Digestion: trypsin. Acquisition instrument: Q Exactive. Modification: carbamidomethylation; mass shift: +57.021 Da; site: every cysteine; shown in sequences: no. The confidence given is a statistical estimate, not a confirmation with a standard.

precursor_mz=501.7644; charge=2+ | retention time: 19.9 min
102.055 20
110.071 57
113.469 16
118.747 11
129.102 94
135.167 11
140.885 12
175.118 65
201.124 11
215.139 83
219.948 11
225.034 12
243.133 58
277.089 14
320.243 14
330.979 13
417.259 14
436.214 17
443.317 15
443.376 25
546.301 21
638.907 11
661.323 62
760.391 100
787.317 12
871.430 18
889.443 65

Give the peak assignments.
102.055 [E immonium] | 175.118 [y1] | 215.139 [a2] | 243.133 [b2] | 417.259 [y3] | 436.214 [y7-H2O++] | 546.301 [y4] | 661.323 [y5] | 760.391 [y6] | 871.430 [y7-H2O]

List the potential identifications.
IEVDENKR, probability 99%

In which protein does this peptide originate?
Cysteine--tRNA ligase (cysS, A0AA87TGE6, Treponema medium), residues 179 to 186.

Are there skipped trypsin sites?
Missed after K7; count 1.